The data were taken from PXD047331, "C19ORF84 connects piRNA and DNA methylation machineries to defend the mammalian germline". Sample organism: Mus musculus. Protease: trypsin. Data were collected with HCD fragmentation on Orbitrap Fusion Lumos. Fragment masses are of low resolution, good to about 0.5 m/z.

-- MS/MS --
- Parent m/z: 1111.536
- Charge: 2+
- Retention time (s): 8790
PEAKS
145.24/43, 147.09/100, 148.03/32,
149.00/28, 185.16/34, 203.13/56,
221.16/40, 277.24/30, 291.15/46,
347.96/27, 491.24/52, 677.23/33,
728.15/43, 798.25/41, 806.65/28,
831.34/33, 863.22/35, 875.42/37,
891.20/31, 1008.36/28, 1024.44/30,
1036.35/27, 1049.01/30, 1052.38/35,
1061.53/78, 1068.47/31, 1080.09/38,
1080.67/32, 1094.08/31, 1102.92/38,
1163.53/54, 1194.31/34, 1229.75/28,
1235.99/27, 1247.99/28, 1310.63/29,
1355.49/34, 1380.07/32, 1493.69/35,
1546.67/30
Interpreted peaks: 147.09 is y(1), 491.24 is y(5), 875.42 is y(9), 1061.53 is y(11), 277.24 is b(2), 798.25 is b(7)
Sequence: YLDGM[Oxidation]DSDFTSVTGLLTGSVK
Confidence in the match: 0.90
Other candidates: n/a
Modifications: oxidation on M5; Formula: C96H152N22O36S; Theoretical neutral mass: 2221.0460 Da; Explained intensity: 23%